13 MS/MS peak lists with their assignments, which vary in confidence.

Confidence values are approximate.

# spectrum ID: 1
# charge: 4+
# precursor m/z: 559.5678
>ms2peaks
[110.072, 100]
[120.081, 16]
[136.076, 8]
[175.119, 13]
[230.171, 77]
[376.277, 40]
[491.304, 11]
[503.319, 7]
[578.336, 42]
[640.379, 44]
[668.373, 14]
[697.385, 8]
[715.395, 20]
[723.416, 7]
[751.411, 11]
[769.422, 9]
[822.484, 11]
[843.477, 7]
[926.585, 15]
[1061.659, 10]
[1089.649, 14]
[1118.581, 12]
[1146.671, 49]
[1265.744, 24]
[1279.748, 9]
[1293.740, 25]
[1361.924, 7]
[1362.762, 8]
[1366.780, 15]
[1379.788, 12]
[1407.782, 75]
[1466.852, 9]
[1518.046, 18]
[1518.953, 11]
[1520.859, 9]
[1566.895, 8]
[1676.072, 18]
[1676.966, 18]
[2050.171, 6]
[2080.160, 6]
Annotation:
H immonium: 110.072
F immonium: 120.081
Y immonium: 136.076
tag ion: 230.171
y1: 376.277
y2: 491.304
y3: 578.336
y4-H2O: 697.385
y4: 715.395
b5: 926.585
a6: 1061.659
b6: 1089.649
b7: 1146.671
a8: 1265.744
b8: 1293.740
a9: 1379.788
b9: 1407.782
b10: 1520.859
Best match: (+229.16)-K(+229.16)GPQGYGFNLHSDK(+229.16)
Conf.: secure, 99%
Calculated mass: 2234.2416 Da
Matched intensity: 67%
Cleavages seen: 9 of 13
Source protein: Na(+)/H(+) exchange regulatory cofactor NHE-RF2 (NHERF2, Q15599)
Species: Homo sapiens

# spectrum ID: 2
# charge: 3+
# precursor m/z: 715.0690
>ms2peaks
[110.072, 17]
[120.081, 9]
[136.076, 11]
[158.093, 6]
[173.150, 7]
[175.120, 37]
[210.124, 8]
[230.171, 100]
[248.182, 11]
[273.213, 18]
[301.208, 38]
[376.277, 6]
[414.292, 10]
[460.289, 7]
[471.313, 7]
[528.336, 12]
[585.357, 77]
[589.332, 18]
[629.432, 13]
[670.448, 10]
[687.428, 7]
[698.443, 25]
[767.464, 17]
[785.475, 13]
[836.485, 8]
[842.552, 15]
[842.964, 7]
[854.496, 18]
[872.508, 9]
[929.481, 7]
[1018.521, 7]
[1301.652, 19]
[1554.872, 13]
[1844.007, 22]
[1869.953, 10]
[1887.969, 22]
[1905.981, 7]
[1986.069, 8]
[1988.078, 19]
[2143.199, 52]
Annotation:
y1-NH3: 158.093
y1: 175.120
tag ion: 230.171
a1: 273.213
b1: 301.208
y4: 460.289
y5: 589.332
b4: 842.552
y9: 1018.521
y11: 1301.652
b10: 1554.872
prec: 2143.199
Best match: (+229.16)-APSK(+229.16)PWSQVDEATIR
Conf.: probable, 90%
Calculated mass: 2142.1839 Da
Matched intensity: 45%
Cleavages seen: 6 of 14
Source protein: 3'-5' RNA helicase YTHDC2 (YTHDC2, Q9H6S0)
Species: Homo sapiens

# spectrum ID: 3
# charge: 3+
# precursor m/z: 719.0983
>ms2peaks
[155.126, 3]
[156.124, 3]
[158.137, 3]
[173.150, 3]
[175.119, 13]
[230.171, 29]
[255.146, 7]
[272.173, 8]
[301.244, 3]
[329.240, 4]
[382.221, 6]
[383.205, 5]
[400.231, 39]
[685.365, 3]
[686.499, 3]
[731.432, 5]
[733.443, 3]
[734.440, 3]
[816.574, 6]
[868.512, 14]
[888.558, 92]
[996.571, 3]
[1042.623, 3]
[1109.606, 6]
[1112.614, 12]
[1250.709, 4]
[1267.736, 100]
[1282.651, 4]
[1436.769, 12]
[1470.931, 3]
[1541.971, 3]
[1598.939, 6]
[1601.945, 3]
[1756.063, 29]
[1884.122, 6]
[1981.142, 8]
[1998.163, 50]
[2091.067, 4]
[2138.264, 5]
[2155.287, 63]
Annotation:
y1: 175.119
tag ion: 230.171
y2-NH3: 255.146
y2: 272.173
a1: 301.244
b1: 329.240
y3-H2O: 382.221
y3-NH3: 383.205
y3: 400.231
y6: 685.365
b2: 686.499
internal-PQK(+229.16)AVD: 868.512
b4: 888.558
y7: 1042.623
y9-NH3: 1250.709
y9: 1267.736
b7: 1470.931
b8: 1541.971
b10: 1756.063
b11: 1884.122
prec: 2155.287
Best match: (+229.16)-VK(+229.16)SDPQK(+229.16)AVDQPR
Conf.: secure, 99%
Calculated mass: 2154.2729 Da
Matched intensity: 75%
Cleavages seen: 9 of 12
Source protein: Methyl-CpG-binding domain protein 3 (MBD3, O95983)
Species: Homo sapiens

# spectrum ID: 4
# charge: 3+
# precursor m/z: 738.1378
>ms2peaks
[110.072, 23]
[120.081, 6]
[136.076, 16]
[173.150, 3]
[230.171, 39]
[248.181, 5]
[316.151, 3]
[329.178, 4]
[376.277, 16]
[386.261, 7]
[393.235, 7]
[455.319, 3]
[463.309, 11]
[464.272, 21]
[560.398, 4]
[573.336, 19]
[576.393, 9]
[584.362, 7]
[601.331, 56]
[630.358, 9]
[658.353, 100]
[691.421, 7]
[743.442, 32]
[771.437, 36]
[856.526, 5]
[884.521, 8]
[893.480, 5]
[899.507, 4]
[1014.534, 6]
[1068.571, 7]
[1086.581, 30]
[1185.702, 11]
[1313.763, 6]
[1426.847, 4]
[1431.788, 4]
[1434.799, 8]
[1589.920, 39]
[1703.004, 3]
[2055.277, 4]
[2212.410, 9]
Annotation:
tag ion: 230.171
y1: 376.277
y3: 560.398
b8: 1185.702
b9: 1313.763
b10: 1426.847
prec: 2212.410
Best match: (+229.16)-NGVGK(+229.16)VGDQILLAIK(+229.16)
Conf.: probable, 90%
Calculated mass: 2211.3923 Da
Matched intensity: 15%
Cleavages seen: 5 of 14
Source protein: Large ribosomal subunit protein uL14m (MRPL14, Q6P1L8)
Species: Homo sapiens

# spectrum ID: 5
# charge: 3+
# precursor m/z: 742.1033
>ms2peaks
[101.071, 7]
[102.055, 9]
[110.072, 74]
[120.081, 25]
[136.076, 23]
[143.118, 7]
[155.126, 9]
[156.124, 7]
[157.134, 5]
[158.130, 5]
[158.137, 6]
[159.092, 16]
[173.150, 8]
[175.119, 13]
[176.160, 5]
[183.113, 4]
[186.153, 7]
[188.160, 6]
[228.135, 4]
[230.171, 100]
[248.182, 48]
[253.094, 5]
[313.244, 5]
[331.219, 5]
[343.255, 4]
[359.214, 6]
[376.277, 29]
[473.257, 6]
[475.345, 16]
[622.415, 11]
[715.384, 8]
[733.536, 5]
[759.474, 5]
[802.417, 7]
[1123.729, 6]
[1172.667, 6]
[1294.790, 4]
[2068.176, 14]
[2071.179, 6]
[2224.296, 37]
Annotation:
E immonium: 102.055
Y immonium: 136.076
W immonium: 159.092
tag ion: 230.171
a1: 331.219
b1: 359.214
y1: 376.277
b2: 473.257
b4: 715.384
y2: 733.536
b5: 802.417
y5: 1123.729
prec: 2224.296
Best match: (+229.16)-ENLESWLNYLK(+229.16)K(+229.16)
Conf.: secure, 99%
Calculated mass: 2223.2872 Da
Matched intensity: 45%
Cleavages seen: 7 of 11
Source protein: Guanine nucleotide-binding protein-like 3 (GNL3, Q9BVP2)
Species: Homo sapiens

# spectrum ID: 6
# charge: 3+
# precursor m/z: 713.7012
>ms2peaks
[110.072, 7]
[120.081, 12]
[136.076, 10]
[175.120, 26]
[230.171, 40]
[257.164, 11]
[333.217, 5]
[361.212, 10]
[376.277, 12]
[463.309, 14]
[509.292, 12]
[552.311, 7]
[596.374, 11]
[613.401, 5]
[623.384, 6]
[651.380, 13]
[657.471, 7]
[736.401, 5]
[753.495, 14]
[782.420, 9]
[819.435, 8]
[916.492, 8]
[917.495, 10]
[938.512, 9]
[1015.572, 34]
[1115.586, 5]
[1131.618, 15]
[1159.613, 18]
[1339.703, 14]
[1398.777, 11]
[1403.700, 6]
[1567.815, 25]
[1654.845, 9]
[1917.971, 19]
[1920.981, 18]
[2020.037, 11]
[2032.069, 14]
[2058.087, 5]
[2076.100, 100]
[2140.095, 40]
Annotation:
F immonium: 120.081
y1: 175.120
tag ion: 230.171
y2-NH3: 257.164
b3-NH3: 596.374
b3: 613.401
y6: 736.401
y7-CH4SO: 819.435
y8-CH4SO: 916.492
a8: 1131.618
b8: 1159.613
b10-CH4SO: 1339.703
b10: 1403.700
b12-CH4SO: 1567.815
b13-CH4SO: 1654.845
Best match: (+229.16)-VQRPC(+57.02)TSTPM(+15.99)IDSFVR
Conf.: probable, 90%
Calculated mass: 2138.0815 Da
Matched intensity: 35%
Cleavages seen: 4 of 15
Source protein: Ubiquitin carboxyl-terminal hydrolase 10 (USP10, Q14694)
Species: Homo sapiens

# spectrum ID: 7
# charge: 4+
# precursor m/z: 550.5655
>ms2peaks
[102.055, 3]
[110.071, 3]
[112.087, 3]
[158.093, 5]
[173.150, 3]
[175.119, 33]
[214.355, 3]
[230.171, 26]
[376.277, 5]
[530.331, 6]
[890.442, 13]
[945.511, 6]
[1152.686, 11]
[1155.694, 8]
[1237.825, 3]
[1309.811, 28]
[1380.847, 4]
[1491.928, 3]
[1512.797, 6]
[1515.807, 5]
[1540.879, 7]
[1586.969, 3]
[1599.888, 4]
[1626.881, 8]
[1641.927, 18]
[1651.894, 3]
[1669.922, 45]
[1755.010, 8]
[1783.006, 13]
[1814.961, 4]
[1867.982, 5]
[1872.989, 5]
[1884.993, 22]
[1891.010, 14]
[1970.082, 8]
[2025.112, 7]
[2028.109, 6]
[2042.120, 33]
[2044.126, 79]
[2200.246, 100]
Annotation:
E immonium: 102.055
R-NH3 immonium: 112.087
y1-NH3: 158.093
y1: 175.119
tag ion: 230.171
y4: 530.331
y7: 890.442
b5: 1309.811
b6: 1380.847
b7: 1540.879
a8: 1641.927
b8: 1669.922
a9: 1755.010
b9: 1783.006
Best match: (+229.16)-YSK(+229.16)K(+229.16)DAC(+57.02)ELIER
Conf.: secure, 99%
Calculated mass: 2198.2338 Da
Matched intensity: 37%
Cleavages seen: 6 of 11
Source protein: Translation machinery-associated protein 16 (TMA16, Q96EY4)
Species: Homo sapiens

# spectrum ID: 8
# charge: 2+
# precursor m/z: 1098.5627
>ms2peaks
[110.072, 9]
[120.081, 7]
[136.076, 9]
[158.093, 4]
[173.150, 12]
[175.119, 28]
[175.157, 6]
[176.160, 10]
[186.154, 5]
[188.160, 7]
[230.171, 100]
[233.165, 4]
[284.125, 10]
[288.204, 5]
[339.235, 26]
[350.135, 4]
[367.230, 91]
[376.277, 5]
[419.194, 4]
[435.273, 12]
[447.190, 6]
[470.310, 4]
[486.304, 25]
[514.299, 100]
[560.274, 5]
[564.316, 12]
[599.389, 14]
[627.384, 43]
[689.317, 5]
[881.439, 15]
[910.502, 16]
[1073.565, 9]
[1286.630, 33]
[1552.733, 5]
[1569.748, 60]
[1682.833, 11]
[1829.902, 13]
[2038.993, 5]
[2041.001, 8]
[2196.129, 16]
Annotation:
H immonium: 110.072
F immonium: 120.081
Y immonium: 136.076
y1-NH3: 158.093
y1: 175.119
tag ion: 230.171
internal-PAD: 284.125
y2: 288.204
a1: 339.235
internal-ADY: 350.135
b1: 367.230
y3: 435.273
internal-PADY: 447.190
a2: 486.304
b2: 514.299
internal-PADYL: 560.274
y4: 564.316
a3: 599.389
b3: 627.384
internal-PADYLE: 689.317
y7: 881.439
b6: 910.502
b7: 1073.565
y10: 1286.630
y13-NH3: 1552.733
y13: 1569.748
y14: 1682.833
y15: 1829.902
prec: 2196.129
Best match: (+229.16)-HFIPADYLESTEEFIR
Conf.: secure, 99%
Calculated mass: 2195.1102 Da
Matched intensity: 91%
Cleavages seen: 10 of 15
Source protein: Sorbin and SH3 domain-containing protein 1 (SORBS1, Q9BX66)
Species: Homo sapiens

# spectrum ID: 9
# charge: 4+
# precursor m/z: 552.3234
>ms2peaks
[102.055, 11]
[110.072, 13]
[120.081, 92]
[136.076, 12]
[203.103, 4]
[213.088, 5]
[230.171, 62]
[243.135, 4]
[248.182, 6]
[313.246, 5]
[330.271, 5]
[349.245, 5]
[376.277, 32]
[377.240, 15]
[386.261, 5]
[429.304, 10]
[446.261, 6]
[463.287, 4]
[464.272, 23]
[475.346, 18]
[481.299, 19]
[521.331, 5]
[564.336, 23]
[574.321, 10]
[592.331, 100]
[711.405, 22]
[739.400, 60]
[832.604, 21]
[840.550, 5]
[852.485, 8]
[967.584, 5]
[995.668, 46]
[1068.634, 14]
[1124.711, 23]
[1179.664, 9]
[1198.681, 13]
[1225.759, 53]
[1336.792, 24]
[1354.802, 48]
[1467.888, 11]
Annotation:
E immonium: 102.055
F immonium: 120.081
Y immonium: 136.076
tag ion: 230.171
internal-LE: 243.135
a1: 349.245
y1: 376.277
b1: 377.240
b2-H2O: 446.261
b2: 464.272
y2: 475.346
internal-YK(+229.16): 521.331
a3: 564.336
b3-H2O: 574.321
b3: 592.331
a4: 711.405
b4: 739.400
y3: 832.604
b5: 852.485
y4: 995.668
y5: 1124.711
y6: 1225.759
y7-H2O: 1336.792
y7: 1354.802
y8: 1467.888
Best match: (+229.16)-FSQFLETEYK(+229.16)VK(+229.16)
Conf.: secure, 99%
Calculated mass: 2205.2654 Da
Matched intensity: 86%
Cleavages seen: 11 of 11
Source protein: Glycogen phosphorylase, liver form (PYGL, P06737)
Species: Homo sapiens

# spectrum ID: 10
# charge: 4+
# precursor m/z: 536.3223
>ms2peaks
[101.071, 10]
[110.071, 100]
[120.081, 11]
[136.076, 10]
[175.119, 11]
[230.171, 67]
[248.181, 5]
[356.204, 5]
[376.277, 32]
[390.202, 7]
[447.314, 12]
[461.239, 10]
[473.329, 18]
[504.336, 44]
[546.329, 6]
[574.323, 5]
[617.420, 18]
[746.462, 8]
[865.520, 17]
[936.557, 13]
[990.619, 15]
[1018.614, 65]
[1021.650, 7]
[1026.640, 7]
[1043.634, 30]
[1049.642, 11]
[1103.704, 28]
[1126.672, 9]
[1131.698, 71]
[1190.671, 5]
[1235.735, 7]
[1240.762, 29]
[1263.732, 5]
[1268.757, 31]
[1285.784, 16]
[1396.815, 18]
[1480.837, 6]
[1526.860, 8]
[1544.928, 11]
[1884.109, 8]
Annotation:
Q immonium: 101.071
H immonium: 110.071
tag ion: 230.171
y1: 376.277
b1: 390.202
y2: 447.314
b2: 461.239
y3: 504.336
a3: 546.329
b3: 574.323
y4: 617.420
y5: 746.462
a5: 990.619
b5: 1018.614
a6: 1103.704
b6: 1131.698
a7: 1240.762
b7: 1268.757
b8: 1396.815
Best match: (+229.16)-C(+57.02)AISK(+229.16)LHQELGAK(+229.16)
Conf.: secure, 99%
Calculated mass: 2141.2599 Da
Matched intensity: 72%
Cleavages seen: 11 of 12
Source protein: Glycogen debranching enzyme (AGL, P35573)
Species: Homo sapiens

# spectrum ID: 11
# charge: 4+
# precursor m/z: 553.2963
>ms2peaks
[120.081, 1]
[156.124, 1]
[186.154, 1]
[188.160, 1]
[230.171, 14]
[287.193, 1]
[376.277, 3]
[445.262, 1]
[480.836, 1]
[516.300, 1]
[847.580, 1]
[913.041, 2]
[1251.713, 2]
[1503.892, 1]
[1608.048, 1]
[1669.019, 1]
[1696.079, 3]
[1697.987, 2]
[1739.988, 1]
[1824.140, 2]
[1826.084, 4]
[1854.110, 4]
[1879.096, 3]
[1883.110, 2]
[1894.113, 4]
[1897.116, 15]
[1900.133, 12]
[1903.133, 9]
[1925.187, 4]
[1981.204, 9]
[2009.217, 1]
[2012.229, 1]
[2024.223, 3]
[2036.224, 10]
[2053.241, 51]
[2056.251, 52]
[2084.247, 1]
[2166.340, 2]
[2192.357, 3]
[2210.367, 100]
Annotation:
tag ion: 230.171
Best match: (+229.16)-SC(+57.02)MLTGTPESVQSAK(+229.16)R
Conf.: uncertain, 60%
Runners-up: none of these [uncertain, 40%]

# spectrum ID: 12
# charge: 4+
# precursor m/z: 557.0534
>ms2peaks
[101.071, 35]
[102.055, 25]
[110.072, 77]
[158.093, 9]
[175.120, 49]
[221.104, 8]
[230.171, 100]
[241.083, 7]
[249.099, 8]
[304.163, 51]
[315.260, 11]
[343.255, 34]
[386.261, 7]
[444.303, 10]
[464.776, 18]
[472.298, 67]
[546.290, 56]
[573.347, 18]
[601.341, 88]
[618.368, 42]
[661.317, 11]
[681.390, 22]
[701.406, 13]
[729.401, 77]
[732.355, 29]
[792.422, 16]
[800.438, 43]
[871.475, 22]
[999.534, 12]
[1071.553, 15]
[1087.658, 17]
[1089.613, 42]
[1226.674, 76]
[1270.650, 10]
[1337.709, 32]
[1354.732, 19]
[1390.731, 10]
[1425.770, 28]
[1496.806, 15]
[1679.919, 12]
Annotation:
Q immonium: 101.071
E immonium: 102.055
H immonium: 110.072
y1-NH3: 158.093
y1: 175.120
tag ion: 230.171
y2: 304.163
a1: 315.260
b1: 343.255
a2: 444.303
b2: 472.298
y4: 546.290
a3: 573.347
b3: 601.341
y5: 661.317
internal-HK(+229.16)AD: 681.390
a4: 701.406
b4: 729.401
y6: 732.355
b5: 800.438
b6: 871.475
b7: 999.534
y7: 1089.613
y8: 1226.674
y9-NH3: 1337.709
y9: 1354.732
y10: 1425.770
y11: 1496.806
b11: 1679.919
Best match: (+229.16)-LEEQAAQHK(+229.16)ADIEER
Conf.: secure, 99%
Calculated mass: 2224.1854 Da
Matched intensity: 87%
Cleavages seen: 13 of 14
Source protein: Plectin (PLEC, Q15149)
Species: Homo sapiens

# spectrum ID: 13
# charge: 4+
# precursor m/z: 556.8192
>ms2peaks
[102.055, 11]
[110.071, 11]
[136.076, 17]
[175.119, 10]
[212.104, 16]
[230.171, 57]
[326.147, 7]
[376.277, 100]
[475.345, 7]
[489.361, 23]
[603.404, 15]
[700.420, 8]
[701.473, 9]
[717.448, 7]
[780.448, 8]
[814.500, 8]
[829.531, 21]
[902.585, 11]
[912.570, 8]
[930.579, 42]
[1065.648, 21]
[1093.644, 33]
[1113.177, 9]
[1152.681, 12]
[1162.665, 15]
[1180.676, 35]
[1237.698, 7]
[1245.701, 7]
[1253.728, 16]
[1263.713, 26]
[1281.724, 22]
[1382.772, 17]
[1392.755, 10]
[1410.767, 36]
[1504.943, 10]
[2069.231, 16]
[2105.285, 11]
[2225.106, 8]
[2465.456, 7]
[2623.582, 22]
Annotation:
E immonium: 102.055
Y immonium: 136.076
internal-PN: 212.104
tag ion: 230.171
internal-PNN: 326.147
y1: 376.277
y2: 489.361
y3: 603.404
y4-NH3: 700.420
b2: 701.473
y4: 717.448
y5: 814.500
b3: 829.531
a4: 902.585
b4-H2O: 912.570
b4: 930.579
a5: 1065.648
b5: 1093.644
a6: 1152.681
b6-H2O: 1162.665
b6: 1180.676
a7: 1253.728
b7-H2O: 1263.713
b7: 1281.724
a8: 1382.772
b8-H2O: 1392.755
b8: 1410.767
Best match: (+229.16)-NK(+229.16)QTYSTEPNNLK(+229.16)
Conf.: secure, 99%
Calculated mass: 2223.2468 Da
Matched intensity: 82%
Cleavages seen: 11 of 12
Source protein: Large ribosomal subunit protein eL28 (RPL28, P46779)
Species: Homo sapiens

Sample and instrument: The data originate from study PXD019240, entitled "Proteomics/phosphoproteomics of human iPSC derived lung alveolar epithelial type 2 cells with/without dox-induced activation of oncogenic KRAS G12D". Derived from Homo sapiens. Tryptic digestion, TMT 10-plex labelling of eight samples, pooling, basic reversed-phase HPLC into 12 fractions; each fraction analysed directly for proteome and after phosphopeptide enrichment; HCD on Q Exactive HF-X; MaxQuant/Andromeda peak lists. The proteins were cleaved with trypsin. Mass spectrometer used: Q Exactive HF-X. The peak lists were processed by MaxQuant, which moves fragments of known charge to their 1+ m/z.